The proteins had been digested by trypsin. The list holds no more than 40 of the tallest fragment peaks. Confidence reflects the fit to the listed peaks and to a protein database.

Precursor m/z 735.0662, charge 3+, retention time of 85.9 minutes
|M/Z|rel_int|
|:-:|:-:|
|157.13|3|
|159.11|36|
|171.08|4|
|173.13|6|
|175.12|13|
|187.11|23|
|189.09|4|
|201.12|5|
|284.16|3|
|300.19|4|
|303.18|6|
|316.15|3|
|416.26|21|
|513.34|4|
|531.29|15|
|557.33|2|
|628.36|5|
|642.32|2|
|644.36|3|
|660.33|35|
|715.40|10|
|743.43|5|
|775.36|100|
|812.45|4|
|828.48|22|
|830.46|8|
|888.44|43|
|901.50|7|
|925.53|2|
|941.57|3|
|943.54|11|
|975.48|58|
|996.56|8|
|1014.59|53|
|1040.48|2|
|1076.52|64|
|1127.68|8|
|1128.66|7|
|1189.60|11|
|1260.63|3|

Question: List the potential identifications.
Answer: {"SVLSDKLSLAITSLDEDLQR": "99%"}

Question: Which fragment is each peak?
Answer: 159.11 (a2), 171.08 (internal TS-H2O), 173.13 (internal LS-CO), 175.12 (y1), 187.11 (b2), 189.09 (internal TS), 201.12 (internal LS), 300.19 (b3), 303.18 (y2), 316.15 (internal LSD), 416.26 (y3), 531.29 (y4), 642.32 (y5-H2O), 660.33 (y5), 743.43 (b7), 775.36 (y6), 812.45 (b8-H2O), 830.46 (b8), 888.44 (y7), 925.53 (b9-H2O), 943.54 (b9), 975.48 (y8), 996.56 (b10-H2O), 1014.59 (b10), 1076.52 (y9), 1127.68 (b11), 1189.60 (y10), 1260.63 (y11)

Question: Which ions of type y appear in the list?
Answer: y1, y2, y3, y4, y5, y6, y7, y8, y9, y10 and y11.

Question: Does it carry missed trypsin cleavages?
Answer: Missed sites: 1, after K6.

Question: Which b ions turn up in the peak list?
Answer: b2, b3, b7, b8, b9, b10 and b11.